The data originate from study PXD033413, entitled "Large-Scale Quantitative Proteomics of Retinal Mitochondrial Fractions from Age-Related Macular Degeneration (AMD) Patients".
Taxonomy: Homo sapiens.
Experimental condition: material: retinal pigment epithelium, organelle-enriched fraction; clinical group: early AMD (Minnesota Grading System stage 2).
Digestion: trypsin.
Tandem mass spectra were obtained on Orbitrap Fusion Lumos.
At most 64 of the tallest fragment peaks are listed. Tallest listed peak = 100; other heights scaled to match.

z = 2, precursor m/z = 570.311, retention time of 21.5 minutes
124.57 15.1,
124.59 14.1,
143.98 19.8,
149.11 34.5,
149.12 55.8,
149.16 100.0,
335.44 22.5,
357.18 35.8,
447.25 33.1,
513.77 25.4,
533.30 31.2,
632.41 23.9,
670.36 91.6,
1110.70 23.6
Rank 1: LDQIHETKR
Confidence: 99%
Could also be: none in contention
Formula: C48H82N16O16 | Monoisotopic mass: 1138.6095 Da | Intensity explained: 41% | Cleavages seen: 4 of 8 | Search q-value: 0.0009 | Species: Homo sapiens | Precursor neutral mass: 1138.607 Da | Order not shown by the fragments: D2-Q3, E6-R9
Explained peaks:
m/z 357.18: b3
m/z 447.25: y7-H2O^2
m/z 513.77: y8^2
m/z 533.30: y4
m/z 670.36: y5